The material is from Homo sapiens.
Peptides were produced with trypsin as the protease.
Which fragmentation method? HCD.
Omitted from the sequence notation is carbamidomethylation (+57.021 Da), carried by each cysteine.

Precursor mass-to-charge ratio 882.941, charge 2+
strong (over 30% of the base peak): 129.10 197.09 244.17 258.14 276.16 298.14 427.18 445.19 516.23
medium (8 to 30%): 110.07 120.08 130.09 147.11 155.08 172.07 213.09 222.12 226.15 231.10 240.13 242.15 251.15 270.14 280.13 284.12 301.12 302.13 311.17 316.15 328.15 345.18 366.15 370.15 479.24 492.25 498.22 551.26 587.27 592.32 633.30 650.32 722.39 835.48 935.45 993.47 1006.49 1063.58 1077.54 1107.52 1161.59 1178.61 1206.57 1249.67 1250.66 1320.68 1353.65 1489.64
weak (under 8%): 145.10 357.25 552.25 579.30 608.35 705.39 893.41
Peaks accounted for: {"y_1": 147.11, "y_2": 244.17, "y_3": 357.25, "y_5": 608.35, "y_6": 722.39, "y_7": 835.48, "y_9": 1063.58, "y_10": 1178.61, "y_12": 1320.68, "b_3": 316.15, "b_4": 445.19, "b_5": 516.23, "b_6": 587.27, "y_1-H2O": 129.10, "y_1-NH3": 130.09, "y_2-H2O": 226.15, "y_10-NH3": 1161.59, "b_2-H2O": 197.09, "b_3-H2O": 298.14, "b_4-H2O": 427.18, "b_5-H2O": 498.22, "int. TE-H2O": 213.09, "int. TE": 231.10, "int. HL": 251.15, "int. ATE-H2O": 284.12, "int. ATE": 302.13, "int. NNH": 366.15, "int. INNH": 479.24, "imm(H)": 110.07}
Suggested sequence: (ac)-TATEAADDIINNHLPK
Confidence: 0.99
Elemental formula: C75H121N21O28; Calculated monoisotopic mass: 1763.8690 Da; Bonds covered: 11 of 15; From protein: Probable imidazolonepropionase (AMDHD1, Q96NU7); Organism: Homo sapiens; Neutral mass: 1763.867 Da; Order not shown by the fragments: T1-T3, D8-I9, N12-H13